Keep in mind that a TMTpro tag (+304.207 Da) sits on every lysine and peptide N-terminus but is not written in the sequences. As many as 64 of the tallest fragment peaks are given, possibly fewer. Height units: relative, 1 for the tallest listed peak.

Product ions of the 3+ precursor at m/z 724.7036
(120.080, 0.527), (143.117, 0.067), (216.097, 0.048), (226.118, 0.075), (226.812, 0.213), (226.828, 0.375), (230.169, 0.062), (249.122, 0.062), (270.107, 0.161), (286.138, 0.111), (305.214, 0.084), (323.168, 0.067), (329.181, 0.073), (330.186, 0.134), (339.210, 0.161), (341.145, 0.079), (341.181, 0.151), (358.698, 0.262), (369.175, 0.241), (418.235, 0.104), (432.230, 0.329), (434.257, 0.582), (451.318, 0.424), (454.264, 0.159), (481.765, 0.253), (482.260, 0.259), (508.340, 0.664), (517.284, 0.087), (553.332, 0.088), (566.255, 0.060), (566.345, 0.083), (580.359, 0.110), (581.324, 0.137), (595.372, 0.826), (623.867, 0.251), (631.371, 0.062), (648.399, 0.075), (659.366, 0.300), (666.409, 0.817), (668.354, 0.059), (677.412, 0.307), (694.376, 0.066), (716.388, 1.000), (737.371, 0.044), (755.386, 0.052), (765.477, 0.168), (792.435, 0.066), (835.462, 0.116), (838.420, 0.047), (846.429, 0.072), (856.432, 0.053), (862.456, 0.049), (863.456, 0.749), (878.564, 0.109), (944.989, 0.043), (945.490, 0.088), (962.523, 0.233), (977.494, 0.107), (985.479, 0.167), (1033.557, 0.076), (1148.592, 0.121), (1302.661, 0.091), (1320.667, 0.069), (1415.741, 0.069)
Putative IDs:
1) FESSTEFTFDPEK 0.98
Modified residues: only the fixed ones | Matched intensity: 18% | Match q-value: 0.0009 | Organism: Bdellovibrio bacteriovorus | Residues the ladder does not order: F1-E2, F7-F9
Identified fragments:
ion	m/z
imm F	120.080
cleaved tag	305.214
y3++	339.210
y1	451.318
a2	553.332
y2	580.359
b2	581.324
b3	668.354
y3	677.412
b4-H2O	737.371
b4	755.386
y4	792.435
b5-H2O	838.420
b5	856.432
b6	985.479

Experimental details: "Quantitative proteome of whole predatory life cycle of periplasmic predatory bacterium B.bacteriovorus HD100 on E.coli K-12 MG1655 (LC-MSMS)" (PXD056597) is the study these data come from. The sample originates from Bdellovibrio bacteriovorus HD100. Experimental condition: strain: HD100 and K-12 MG1655; material: cell pellet; genotype: wild type; medium: Ca/HEPES buffer. The protein sample was treated with trypsin for digestion. Measured on Orbitrap Fusion Lumos.